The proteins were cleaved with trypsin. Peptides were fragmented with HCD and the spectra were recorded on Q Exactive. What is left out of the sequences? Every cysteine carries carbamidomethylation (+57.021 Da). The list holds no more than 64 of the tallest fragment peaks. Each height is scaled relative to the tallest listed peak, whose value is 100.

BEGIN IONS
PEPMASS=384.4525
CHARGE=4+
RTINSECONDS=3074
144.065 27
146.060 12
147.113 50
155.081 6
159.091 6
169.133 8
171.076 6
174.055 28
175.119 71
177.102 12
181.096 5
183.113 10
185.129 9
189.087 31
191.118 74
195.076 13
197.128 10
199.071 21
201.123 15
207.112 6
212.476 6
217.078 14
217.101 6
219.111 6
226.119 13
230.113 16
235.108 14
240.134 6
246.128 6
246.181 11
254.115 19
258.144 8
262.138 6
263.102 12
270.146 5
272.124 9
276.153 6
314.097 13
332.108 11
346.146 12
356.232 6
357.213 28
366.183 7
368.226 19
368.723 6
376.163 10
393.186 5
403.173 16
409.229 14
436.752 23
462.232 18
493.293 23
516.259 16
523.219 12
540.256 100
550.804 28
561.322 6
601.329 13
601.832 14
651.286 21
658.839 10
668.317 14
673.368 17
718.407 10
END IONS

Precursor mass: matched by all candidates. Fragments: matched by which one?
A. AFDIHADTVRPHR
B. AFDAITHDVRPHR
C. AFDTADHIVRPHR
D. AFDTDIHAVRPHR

D (AFDTDIHAVRPHR).

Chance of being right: 99%
Fragment assignments: 191.118 = a2 | 175.119 = y1 | 550.804 = y9++ | 493.293 = y8++ | 436.752 = y7++ | 368.226 = y6++ | 409.229 = y3 | 601.832 = y10++ iso1 | 314.097 = int. DTD-H2O | 601.329 = y10++ | 332.108 = int. DTD | 718.407 = y6-NH3 | 658.839 = y11++ | 219.111 = b2